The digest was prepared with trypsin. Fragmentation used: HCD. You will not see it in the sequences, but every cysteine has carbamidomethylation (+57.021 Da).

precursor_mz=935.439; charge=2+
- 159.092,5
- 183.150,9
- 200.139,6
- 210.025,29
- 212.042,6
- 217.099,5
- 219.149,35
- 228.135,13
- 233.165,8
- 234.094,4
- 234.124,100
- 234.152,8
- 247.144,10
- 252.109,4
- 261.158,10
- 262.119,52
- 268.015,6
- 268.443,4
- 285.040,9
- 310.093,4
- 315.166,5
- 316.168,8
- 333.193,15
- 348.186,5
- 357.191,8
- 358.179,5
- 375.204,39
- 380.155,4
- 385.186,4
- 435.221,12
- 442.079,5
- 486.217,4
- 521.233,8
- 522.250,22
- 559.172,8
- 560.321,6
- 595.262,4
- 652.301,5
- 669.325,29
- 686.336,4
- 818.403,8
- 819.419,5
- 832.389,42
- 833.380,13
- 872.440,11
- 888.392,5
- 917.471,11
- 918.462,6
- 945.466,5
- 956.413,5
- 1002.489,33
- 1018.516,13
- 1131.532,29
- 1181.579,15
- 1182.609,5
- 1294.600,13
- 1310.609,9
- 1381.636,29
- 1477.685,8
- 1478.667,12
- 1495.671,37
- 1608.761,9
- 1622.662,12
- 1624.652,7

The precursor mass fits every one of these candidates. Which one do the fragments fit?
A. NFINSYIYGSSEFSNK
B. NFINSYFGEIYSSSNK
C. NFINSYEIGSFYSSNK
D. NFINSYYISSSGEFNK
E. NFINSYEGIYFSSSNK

Answer: E, NFINSYEGIYFSSSNK. Matched b and y ions per candidate: 9 for A, 11 for B, 12 for C, 8 for D and 15 for E.

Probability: 99%
Interpreted peaks:
internal IN-CO	200.139
internal IN	228.135
a2	234.124
y2	261.158
b2	262.119
internal INS	315.166
y3	348.186
b3-H2O	357.191
b3-NH3	358.179
b3	375.204
y4	435.221
y5	522.250
y6-NH3	652.301
y6	669.325
y7	832.389
y8	945.466
y9	1002.489
y10	1131.532
y11	1294.600
y12	1381.636
y13-NH3	1478.667
y13	1495.671
y14	1608.761